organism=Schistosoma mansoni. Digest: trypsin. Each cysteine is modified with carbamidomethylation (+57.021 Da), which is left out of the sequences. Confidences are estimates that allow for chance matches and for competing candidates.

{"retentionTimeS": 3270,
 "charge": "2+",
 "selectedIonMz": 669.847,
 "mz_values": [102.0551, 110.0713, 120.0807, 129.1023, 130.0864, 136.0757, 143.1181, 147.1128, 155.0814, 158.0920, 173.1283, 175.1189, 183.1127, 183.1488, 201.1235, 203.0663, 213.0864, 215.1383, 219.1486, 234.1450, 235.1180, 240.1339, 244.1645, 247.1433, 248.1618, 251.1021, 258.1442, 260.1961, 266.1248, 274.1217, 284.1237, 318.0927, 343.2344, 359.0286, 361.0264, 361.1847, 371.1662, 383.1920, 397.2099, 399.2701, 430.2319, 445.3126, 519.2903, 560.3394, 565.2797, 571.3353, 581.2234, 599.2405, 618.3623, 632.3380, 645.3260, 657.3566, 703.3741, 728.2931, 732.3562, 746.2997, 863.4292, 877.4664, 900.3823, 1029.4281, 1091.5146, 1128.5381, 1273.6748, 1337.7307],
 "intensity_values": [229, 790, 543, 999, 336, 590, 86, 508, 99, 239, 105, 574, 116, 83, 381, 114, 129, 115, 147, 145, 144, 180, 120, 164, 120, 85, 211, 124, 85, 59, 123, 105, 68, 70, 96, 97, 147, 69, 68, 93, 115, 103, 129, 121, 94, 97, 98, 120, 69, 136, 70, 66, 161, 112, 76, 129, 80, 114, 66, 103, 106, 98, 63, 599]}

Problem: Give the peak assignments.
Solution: 147.11 [y1 +K] | 248.16 [y2 +T] | 645.33 [y5 +YYA] | 863.43 [y7 +AF] | 1128.54 [y9 +HQ] | 1091.51 [b9] | 129.10 [y1-H2O] | 130.09 [y1-NH3] | 183.15 [a2] | 110.07 [Imm-H] | 120.08 [Imm-F] | 136.08 [Imm-Y]

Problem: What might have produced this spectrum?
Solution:
1) LPHQAFYYATK: 99%

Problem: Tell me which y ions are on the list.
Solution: y1, y2, y5, y7 and y9.

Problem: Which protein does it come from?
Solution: Acetyltransferase-related (G4VTW0), residues 438 to 448 (other genes whose proteins hold it: 1).